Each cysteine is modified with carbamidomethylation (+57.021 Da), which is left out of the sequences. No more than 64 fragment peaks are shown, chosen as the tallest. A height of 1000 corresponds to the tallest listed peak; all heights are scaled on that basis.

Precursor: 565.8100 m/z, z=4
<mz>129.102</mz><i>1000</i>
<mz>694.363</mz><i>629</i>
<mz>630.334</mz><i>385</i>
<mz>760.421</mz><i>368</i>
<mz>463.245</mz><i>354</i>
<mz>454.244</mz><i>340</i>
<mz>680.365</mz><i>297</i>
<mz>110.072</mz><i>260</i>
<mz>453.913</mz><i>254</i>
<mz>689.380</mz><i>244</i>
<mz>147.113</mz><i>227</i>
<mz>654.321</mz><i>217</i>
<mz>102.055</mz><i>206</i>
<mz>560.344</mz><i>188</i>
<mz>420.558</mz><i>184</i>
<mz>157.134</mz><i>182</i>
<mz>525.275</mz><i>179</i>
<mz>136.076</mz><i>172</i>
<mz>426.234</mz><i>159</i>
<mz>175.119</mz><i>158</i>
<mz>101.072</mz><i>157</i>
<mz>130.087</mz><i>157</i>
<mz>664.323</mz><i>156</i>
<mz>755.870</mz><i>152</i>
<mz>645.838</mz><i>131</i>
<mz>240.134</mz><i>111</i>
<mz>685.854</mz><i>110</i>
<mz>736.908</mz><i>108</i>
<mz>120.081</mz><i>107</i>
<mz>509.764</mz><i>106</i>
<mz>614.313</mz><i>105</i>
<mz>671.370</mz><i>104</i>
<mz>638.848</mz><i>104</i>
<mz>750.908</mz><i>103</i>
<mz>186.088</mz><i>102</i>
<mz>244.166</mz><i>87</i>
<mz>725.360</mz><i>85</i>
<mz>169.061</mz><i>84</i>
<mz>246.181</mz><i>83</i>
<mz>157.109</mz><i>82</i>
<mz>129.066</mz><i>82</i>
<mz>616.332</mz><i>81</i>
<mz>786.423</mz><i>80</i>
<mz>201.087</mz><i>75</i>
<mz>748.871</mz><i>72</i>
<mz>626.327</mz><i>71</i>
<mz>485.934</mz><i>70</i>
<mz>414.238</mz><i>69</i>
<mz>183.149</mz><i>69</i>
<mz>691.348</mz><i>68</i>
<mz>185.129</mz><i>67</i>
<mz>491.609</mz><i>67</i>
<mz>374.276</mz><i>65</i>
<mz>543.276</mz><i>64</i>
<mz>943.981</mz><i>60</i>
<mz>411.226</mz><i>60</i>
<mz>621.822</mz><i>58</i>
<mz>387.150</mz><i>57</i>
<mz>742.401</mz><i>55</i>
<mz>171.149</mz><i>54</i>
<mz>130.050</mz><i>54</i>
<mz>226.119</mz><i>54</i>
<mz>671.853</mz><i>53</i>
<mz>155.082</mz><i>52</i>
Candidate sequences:
1) RPAEAEAHRIQQIAEGEKVK, 0.99
Elemental formula: C96H162N32O31 | Monoisotopic mass: 2259.2084 Da | Intensity explained: 67% | From protein: Flotillin-2 (FLOT2, Q14254) | Location: 288-307 | Protein's organism: Homo sapiens
Fragment ions:
<mz>129.102</mz><i>1000</i> "y1-H2O"
<mz>694.363</mz><i>629</i> "b12²⁺"
<mz>630.334</mz><i>385</i> "b11²⁺"
<mz>760.421</mz><i>368</i> "y7"
<mz>463.245</mz><i>354</i> "b12³⁺"
<mz>454.244</mz><i>340</i> "b4"
<mz>680.365</mz><i>297</i> "unknown"
<mz>110.072</mz><i>260</i> "imm. H"
<mz>453.913</mz><i>254</i> "unknown"
<mz>689.380</mz><i>244</i> "y6"
<mz>147.113</mz><i>227</i> "y1"
<mz>654.321</mz><i>217</i> "b6"
<mz>102.055</mz><i>206</i> "imm. E"
<mz>560.344</mz><i>188</i> "y5"
<mz>420.558</mz><i>184</i> "b11³⁺"
<mz>157.134</mz><i>182</i> "int IA-CO"
<mz>525.275</mz><i>179</i> "b5"
<mz>136.076</mz><i>172</i> "unknown"
<mz>426.234</mz><i>159</i> "unknown"
<mz>175.119</mz><i>158</i> "unknown"
<mz>101.072</mz><i>157</i> "imm. Q"
<mz>130.087</mz><i>157</i> "y1-NH3"
<mz>664.323</mz><i>156</i> "unknown"
<mz>755.870</mz><i>152</i> "unknown"
<mz>645.838</mz><i>131</i> "unknown"
<mz>240.134</mz><i>111</i> "unknown"
<mz>685.854</mz><i>110</i> "b12-NH3²⁺"
<mz>736.908</mz><i>108</i> "unknown"
<mz>120.081</mz><i>107</i> "unknown"
<mz>509.764</mz><i>106</i> "b9²⁺"
<mz>614.313</mz><i>105</i> "unknown"
<mz>671.370</mz><i>104</i> "y6-H2O"
<mz>638.848</mz><i>104</i> "unknown"
<mz>750.908</mz><i>103</i> "b13²⁺"
<mz>186.088</mz><i>102</i> "unknown"
<mz>244.166</mz><i>87</i> "unknown"
<mz>725.360</mz><i>85</i> "b7"
<mz>169.061</mz><i>84</i> "unknown"
<mz>246.181</mz><i>83</i> "y2"
<mz>157.109</mz><i>82</i> "unknown"
<mz>129.066</mz><i>82</i> "unknown"
<mz>616.332</mz><i>81</i> "unknown"
<mz>786.423</mz><i>80</i> "b14²⁺"
<mz>201.087</mz><i>75</i> "int AE"
<mz>748.871</mz><i>72</i> "unknown"
<mz>626.327</mz><i>71</i> "a6"
<mz>485.934</mz><i>70</i> "unknown"
<mz>414.238</mz><i>69</i> "int GEKV"
<mz>183.149</mz><i>69</i> "unknown"
<mz>691.348</mz><i>68</i> "unknown"
<mz>185.129</mz><i>67</i> "int IA"
<mz>491.609</mz><i>67</i> "unknown"
<mz>374.276</mz><i>65</i> "y3"
<mz>543.276</mz><i>64</i> "unknown"
<mz>943.981</mz><i>60</i> "b17²⁺"
<mz>411.226</mz><i>60</i> "unknown"
<mz>621.822</mz><i>58</i> "b11-NH3²⁺"
<mz>387.150</mz><i>57</i> "int AEGE"
<mz>742.401</mz><i>55</i> "y7-H2O"
<mz>171.149</mz><i>54</i> "unknown"
<mz>130.050</mz><i>54</i> "unknown"
<mz>226.119</mz><i>54</i> "unknown"
<mz>671.853</mz><i>53</i> "unknown"
<mz>155.082</mz><i>52</i> "unknown"

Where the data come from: The sample originates from Homo sapiens. Conditions of this sample: material: peripheral blood mononuclear cells; treatment: inflammatory stimulation; extract: nuclear proteins; method: Q Exactive LC-MS/MS. Digestion: trypsin. The experiment used HCD for fragmentation.